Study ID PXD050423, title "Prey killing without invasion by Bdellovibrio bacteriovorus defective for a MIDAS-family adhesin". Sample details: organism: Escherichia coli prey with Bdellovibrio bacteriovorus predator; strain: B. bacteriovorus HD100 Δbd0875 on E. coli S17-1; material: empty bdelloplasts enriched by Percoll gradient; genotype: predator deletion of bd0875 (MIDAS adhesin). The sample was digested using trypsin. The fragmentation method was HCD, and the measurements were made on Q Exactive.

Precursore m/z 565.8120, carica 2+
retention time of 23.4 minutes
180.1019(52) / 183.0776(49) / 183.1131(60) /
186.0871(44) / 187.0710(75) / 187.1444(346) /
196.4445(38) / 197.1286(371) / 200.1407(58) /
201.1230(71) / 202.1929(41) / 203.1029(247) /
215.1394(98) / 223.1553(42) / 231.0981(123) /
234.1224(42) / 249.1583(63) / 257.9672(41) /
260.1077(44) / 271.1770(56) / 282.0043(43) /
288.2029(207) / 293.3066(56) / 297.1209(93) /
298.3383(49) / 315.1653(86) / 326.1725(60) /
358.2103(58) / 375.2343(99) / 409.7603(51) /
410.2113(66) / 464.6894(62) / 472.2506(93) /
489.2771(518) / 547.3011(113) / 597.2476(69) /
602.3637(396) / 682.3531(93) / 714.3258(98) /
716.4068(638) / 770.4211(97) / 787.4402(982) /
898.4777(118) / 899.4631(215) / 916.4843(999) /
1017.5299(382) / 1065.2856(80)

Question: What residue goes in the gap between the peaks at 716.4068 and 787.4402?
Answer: The match is alanine (A): gap 71.0334, residue mass 71.0371.

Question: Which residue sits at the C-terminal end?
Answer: R, that is, arginine.

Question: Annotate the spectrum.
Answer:
288.2029,y2
375.2343,y3
489.2771,y4
602.3637,y5
716.4068,y6
787.4402,y7
916.4843,y8
1017.5299,y9
215.1394,b2
271.1770,y2-NH3
358.2103,y3-NH3
472.2506,y4-NH3
770.4211,y7-NH3
898.4777,y8-H2O
899.4631,y8-NH3
197.1286,b2-H2O
326.1725,b3-H2O
187.1444,a2
183.1131,internal-SL-H2O
186.0871,internal-AN
201.1230,internal-SL
203.1029,internal-TE-CO
231.0981,internal-TE
315.1653,internal-LNS

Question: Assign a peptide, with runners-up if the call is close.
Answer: LTEANLNSLR (99%)